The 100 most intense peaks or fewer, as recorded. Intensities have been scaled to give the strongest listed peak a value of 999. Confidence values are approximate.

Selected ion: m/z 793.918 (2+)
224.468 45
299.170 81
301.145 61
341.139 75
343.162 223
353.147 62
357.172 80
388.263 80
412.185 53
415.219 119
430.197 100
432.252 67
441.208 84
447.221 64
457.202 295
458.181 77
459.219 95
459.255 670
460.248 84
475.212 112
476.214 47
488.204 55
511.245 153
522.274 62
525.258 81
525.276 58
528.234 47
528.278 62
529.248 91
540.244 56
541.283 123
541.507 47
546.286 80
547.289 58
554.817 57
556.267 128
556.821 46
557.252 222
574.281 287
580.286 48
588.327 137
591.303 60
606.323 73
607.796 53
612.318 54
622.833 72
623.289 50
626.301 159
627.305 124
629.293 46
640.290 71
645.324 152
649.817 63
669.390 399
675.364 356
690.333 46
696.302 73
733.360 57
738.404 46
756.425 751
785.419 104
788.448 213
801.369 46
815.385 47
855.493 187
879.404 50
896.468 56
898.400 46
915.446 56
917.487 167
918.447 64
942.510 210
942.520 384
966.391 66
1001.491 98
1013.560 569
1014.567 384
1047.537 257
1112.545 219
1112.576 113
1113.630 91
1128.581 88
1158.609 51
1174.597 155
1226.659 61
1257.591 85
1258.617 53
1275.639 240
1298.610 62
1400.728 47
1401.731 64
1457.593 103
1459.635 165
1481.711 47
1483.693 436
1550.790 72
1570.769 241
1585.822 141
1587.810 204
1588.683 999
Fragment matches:
y8: 756.425
y5: 459.255
y11: 1013.560
y7: 669.390
y10: 942.520
y11 isotope: 1014.567
b5-H2O: 457.202
b6: 574.281
b4-H2O: 343.162
b6-NH3: 557.252
y9: 855.493
b7: 645.324
b6-H2O: 556.267
b5: 475.212
precursor-NH3++: 785.419
b12: 1128.581
a6: 546.286
b5-NH3: 458.181
b10: 918.447
y15 isotope: 1401.731
a5: 447.221
y13: 1226.659
a6 isotope: 547.289
b5 isotope: 476.214
y15: 1400.728
y12++: 556.821
y8-H2O: 738.404
Call: SVSSNVASVSPIPAGSK
Confidence in the match: 0.99
Modifications: none; Elemental formula: C67H115N19O25; Bonds covered: 9 of 16; Neutral mass: 1585.821 Da

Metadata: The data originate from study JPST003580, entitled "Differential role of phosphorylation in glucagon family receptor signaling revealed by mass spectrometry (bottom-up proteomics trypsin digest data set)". Species sampled: Homo sapiens. The sample: strain: FreeStyle 293-F; material: cells; treatment: glucagon (1-29); dose: 1 µM; time: 10 min. The peptides result from digestion with trypsin.